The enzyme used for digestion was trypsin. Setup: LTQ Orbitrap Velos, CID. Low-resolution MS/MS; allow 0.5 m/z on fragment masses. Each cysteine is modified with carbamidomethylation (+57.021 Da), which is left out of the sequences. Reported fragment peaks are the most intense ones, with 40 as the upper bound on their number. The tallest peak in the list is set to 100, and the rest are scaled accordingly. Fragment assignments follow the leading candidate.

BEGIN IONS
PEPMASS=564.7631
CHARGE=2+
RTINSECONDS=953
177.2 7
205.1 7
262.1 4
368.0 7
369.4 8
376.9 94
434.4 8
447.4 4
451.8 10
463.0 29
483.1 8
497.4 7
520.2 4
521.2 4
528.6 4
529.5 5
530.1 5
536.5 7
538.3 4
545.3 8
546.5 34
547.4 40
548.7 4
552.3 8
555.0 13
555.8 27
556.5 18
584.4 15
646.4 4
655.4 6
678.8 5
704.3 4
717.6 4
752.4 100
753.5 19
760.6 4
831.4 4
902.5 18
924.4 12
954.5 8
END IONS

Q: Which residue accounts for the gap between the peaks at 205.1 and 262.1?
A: Here the gap is 57.0, a match for glycine (G) with its residue mass of 57.0.

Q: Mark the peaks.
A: 369.4 [y3], 497.4 [y4], 584.4 [y5], 655.4 [y6], 752.4 [y7], 376.9 [y7^2+], 434.4 [y8^2+], 924.4 [y9], 463.0 [y9^2+], 536.5 [y10^2+], 205.1 [b2], 262.1 [b3], 545.3 [b6], 954.5 [b10], 177.2 [a2], 555.8 [parent-H2O^2+], 753.5 [y7 isotope]

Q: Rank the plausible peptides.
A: GFGDPASQGHR (almost certain, 99%)

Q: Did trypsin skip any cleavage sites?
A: No, none.